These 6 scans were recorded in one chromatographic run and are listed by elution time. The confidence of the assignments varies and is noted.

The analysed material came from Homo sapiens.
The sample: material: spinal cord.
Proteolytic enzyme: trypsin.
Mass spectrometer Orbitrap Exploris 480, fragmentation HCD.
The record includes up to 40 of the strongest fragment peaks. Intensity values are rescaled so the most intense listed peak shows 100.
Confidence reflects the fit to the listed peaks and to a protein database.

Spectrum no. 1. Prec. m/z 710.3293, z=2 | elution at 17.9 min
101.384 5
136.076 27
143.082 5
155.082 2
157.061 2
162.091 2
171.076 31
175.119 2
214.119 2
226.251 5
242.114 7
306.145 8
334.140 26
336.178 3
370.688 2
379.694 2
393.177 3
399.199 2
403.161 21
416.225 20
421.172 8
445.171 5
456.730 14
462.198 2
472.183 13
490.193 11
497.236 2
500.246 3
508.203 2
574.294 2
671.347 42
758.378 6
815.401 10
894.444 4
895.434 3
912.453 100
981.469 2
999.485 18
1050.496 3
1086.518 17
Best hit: [Delta:H(2)C(2)]-SGYSSPGSPGTPGSR
Estimated confidence: strong, 85%
Other possibilities: none of these (very weak, 15%)
Labelled peaks:
101.384 5 none
136.076 27 imm(Y)
143.082 5 a2
155.082 2 internal PG
157.061 2 none
162.091 2 none
171.076 31 b2
175.119 2 y1
214.119 2 none
226.251 5 none
242.114 7 internal SPG
306.145 8 a3
334.140 26 b3
336.178 3 y7(2+)
370.688 2 y8-H2O(2+)
379.694 2 y8(2+)
393.177 3 a4
399.199 2 y4-NH3
403.161 21 b4-H2O
416.225 20 y4
421.172 8 b4
445.171 5 none
456.730 14 y10(2+)
462.198 2 none
472.183 13 none
490.193 11 b5-H2O
497.236 2 internal PGSPGT
500.246 3 y11(2+)
508.203 2 b5
574.294 2 y6
671.347 42 y7
758.378 6 y8
815.401 10 y9
894.444 4 y10-H2O
895.434 3 y10-NH3
912.453 100 y10
981.469 2 y11-H2O
999.485 18 y11
1050.496 3 none
1086.518 17 y12

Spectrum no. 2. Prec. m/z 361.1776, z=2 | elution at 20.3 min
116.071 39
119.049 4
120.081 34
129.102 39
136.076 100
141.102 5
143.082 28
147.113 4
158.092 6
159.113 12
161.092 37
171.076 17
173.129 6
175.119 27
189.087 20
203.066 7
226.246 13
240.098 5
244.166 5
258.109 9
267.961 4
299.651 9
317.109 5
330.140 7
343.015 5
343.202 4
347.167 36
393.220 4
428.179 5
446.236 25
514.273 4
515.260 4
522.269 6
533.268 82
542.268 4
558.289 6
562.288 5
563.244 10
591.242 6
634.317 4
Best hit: STSVGDR
Estimated confidence: very strong, 99%
Other possibilities: none
Labelled peaks:
116.071 39 none
119.049 4 none
120.081 34 none
129.102 39 none
136.076 100 none
141.102 5 none
143.082 28 none
147.113 4 none
158.092 6 y1-NH3
159.113 12 none
161.092 37 a2
171.076 17 b2-H2O
173.129 6 none
175.119 27 y1
189.087 20 b2
203.066 7 none
226.246 13 none
240.098 5 none
244.166 5 none
258.109 9 b3-H2O
267.961 4 none
299.651 9 none
317.109 5 none
330.140 7 y3-NH3
343.015 5 none
343.202 4 none
347.167 36 y3
393.220 4 none
428.179 5 none
446.236 25 y4
514.273 4 none
515.260 4 y5-H2O
522.269 6 none
533.268 82 y5
542.268 4 none
558.289 6 none
562.288 5 none
563.244 10 none
591.242 6 none
634.317 4 y6

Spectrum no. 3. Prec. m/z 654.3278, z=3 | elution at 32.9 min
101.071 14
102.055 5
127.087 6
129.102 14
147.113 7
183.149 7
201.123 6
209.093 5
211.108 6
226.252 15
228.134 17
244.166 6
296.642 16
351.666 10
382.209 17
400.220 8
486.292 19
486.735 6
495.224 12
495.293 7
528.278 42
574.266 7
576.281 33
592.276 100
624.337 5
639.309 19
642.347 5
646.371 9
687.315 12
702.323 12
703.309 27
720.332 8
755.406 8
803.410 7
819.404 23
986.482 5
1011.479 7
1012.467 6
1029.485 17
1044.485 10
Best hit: EVK[Carbamyl]LEESGGGLVQPGGSM[Oxidation]K
Estimated confidence: weak, 50%
Other possibilities: [Carbamyl]-EVKLEESGGGLVQPGGSM[Oxidation]K (very weak, 20%); EVK[Carbamyl]LEESGGGLVQP[Oxidation]GGSMK (very weak, 15%)
Same sequence; the site is what is uncertain.
Labelled peaks (first sequence):
101.071 14 imm(Q)
102.055 5 a1
127.087 6 none
129.102 14 y1-H2O
147.113 7 y1
183.149 7 none
201.123 6 a2
209.093 5 none
211.108 6 b2-H2O
226.252 15 none
228.134 17 internal VQ
244.166 6 none
296.642 16 y6(2+)
351.666 10 y7-H2O(2+)
382.209 17 b3-H2O
400.220 8 b3
486.292 19 none
486.735 6 b9(2+)
495.224 12 y5
495.293 7 b4-H2O
528.278 42 y6-CH4SO
574.266 7 y6-H2O
576.281 33 none
592.276 100 y6
624.337 5 b5-H2O
639.309 19 none
642.347 5 b5
646.371 9 none
687.315 12 none
702.323 12 y7-H2O
703.309 27 y7-NH3
720.332 8 y7
755.406 8 y8-CH4SO
803.410 7 none
819.404 23 y8
986.482 5 none
1011.479 7 b10-H2O
1012.467 6 b10-NH3
1029.485 17 b10
1044.485 10 none

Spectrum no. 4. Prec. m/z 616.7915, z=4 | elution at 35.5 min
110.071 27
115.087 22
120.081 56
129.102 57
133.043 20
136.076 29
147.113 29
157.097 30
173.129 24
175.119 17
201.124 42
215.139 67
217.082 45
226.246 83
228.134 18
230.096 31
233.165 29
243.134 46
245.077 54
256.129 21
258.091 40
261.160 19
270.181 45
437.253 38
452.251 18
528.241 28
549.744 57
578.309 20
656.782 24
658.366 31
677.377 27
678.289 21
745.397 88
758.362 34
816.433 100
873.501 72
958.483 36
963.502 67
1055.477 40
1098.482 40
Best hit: LEPSGPISTINPC[Carbamidomethyl]PPC[Carbamidomethyl]K[Carbamyl]EC[Carbamidomethyl]HK
Estimated confidence: very weak, 30%
Other possibilities: none of these (moderate, 70%)
Labelled peaks:
110.071 27 imm(H)
115.087 22 none
120.081 56 none
129.102 57 y1-H2O
133.043 20 imm(C(cam))
136.076 29 none
147.113 29 y1
157.097 30 none
173.129 24 none
175.119 17 none
201.124 42 none
215.139 67 a2
217.082 45 none
226.246 83 none
228.134 18 none
230.096 31 none
233.165 29 none
243.134 46 b2
245.077 54 none
256.129 21 none
258.091 40 none
261.160 19 none
270.181 45 none
437.253 38 none
452.251 18 none
528.241 28 y12(3+)
549.744 57 y8(2+)
578.309 20 none
656.782 24 none
658.366 31 none
677.377 27 none
678.289 21 y10(2+)
745.397 88 none
758.362 34 none
816.433 100 none
873.501 72 none
958.483 36 none
963.502 67 none
1055.477 40 none
1098.482 40 y8

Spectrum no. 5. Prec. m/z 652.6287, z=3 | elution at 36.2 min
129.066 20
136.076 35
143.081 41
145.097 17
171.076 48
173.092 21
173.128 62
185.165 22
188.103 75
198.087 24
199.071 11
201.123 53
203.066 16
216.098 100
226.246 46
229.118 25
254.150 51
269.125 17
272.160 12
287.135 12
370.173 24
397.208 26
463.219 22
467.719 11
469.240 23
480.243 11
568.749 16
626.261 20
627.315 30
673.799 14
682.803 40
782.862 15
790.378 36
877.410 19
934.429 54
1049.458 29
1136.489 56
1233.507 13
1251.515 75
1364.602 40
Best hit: NTATVLDSDGSYFM[Carbamidomethyl]YSK
Estimated confidence: very weak, 30%
Other possibilities: NTATVLDSD[Carbamidomethyl]GSYFMYSK (very weak, 5%); none of these (moderate, 65%)
Same sequence; the site is what is uncertain.
Labelled peaks (first sequence):
129.066 20 none
136.076 35 imm(Y)
143.081 41 none
145.097 17 none
171.076 48 none
173.092 21 none
173.128 62 none
185.165 22 none
188.103 75 a2
198.087 24 b2-H2O
199.071 11 b2-NH3
201.123 53 none
203.066 16 none
216.098 100 b2
226.246 46 none
229.118 25 none
254.150 51 internal ATV-H2O
269.125 17 b3-H2O
272.160 12 internal ATV
287.135 12 b3
370.173 24 b4-H2O
397.208 26 y3
463.219 22 none
467.719 11 none
469.240 23 b5-H2O
480.243 11 none
568.749 16 y9-H2O(2+)
626.261 20 none
627.315 30 none
673.799 14 none
682.803 40 none
782.862 15 none
790.378 36 none
877.410 19 none
934.429 54 none
1049.458 29 none
1136.489 56 y9-H2O
1233.507 13 none
1251.515 75 none
1364.602 40 none

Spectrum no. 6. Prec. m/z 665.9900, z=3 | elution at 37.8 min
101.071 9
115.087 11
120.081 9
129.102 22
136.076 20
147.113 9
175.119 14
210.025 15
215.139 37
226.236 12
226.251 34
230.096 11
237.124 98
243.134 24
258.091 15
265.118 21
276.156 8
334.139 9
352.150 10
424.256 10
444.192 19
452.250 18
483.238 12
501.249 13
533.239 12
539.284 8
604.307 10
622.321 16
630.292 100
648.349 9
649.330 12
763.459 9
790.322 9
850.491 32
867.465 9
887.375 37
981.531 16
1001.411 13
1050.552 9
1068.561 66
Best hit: LEPSGPISTINPC[Carbamidomethyl]PPC[Carbamidomethyl]KE
Estimated confidence: strong, 90%
Other possibilities: none
Labelled peaks:
101.071 9 none
115.087 11 none
120.081 9 none
129.102 22 none
136.076 20 none
147.113 9 none
175.119 14 none
210.025 15 none
215.139 37 a2
226.236 12 none
226.251 34 none
230.096 11 none
237.124 98 none
243.134 24 b2
258.091 15 none
265.118 21 none
276.156 8 y2
334.139 9 none
352.150 10 none
424.256 10 none
444.192 19 y7(2+)
452.250 18 internal PSGPI
483.238 12 internal PPC[Carbamidomethyl]K
501.249 13 none
533.239 12 y4
539.284 8 internal PSGPIS
604.307 10 none
622.321 16 none
630.292 100 y5
648.349 9 none
649.330 12 none
763.459 9 none
790.322 9 y6
850.491 32 none
867.465 9 none
887.375 37 y7
981.531 16 none
1001.411 13 y8
1050.552 9 none
1068.561 66 none